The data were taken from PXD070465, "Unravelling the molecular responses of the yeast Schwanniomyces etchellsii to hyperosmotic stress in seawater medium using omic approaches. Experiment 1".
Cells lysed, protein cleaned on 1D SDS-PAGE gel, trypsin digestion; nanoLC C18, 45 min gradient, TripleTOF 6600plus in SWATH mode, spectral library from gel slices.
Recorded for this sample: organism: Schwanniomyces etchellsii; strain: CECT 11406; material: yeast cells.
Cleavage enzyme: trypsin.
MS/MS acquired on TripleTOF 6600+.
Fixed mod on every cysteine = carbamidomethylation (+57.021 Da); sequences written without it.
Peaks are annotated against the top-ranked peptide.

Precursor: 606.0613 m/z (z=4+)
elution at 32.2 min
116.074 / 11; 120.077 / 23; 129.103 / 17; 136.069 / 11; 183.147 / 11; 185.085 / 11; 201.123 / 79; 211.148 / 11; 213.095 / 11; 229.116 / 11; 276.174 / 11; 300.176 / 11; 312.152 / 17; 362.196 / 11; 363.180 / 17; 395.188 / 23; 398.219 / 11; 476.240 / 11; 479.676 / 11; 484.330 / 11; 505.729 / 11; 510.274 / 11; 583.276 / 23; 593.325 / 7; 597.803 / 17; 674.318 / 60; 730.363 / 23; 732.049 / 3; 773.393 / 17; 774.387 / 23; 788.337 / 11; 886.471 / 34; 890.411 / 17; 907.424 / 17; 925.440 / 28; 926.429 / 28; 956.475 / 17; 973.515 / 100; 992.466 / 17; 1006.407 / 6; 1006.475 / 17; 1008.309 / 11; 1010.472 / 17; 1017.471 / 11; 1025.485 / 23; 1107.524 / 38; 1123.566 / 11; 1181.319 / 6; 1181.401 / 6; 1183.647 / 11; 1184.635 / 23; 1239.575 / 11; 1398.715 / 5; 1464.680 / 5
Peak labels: 398.219 is y(3); 674.318 is y(5); 773.393 is y(6); 886.471 is y(7); 973.515 is y(8); 1183.647 is y(10); 229.116 is b(2); 925.440 is b(8); 1123.566 is b(10); 129.103 is y(1)-H2O; 956.475 is y(8)-NH3; 907.424 is b(8)-H2O; 1006.475 is b(9)-H2O; 201.123 is a(2)
Likeliest peptide: DLELHESTVVDPISIVFENHK 0.90
Formula: C108H169N27O36; Error: -2.6 ppm; Explained intensity: 43%; Cleavages seen: 9 of 20; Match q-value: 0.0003; Precursor neutral mass: 2420.216 Da; Residues whose order the peaks leave open: D1-L2, E3-T8, P12-I13, F17-E18, N19-K21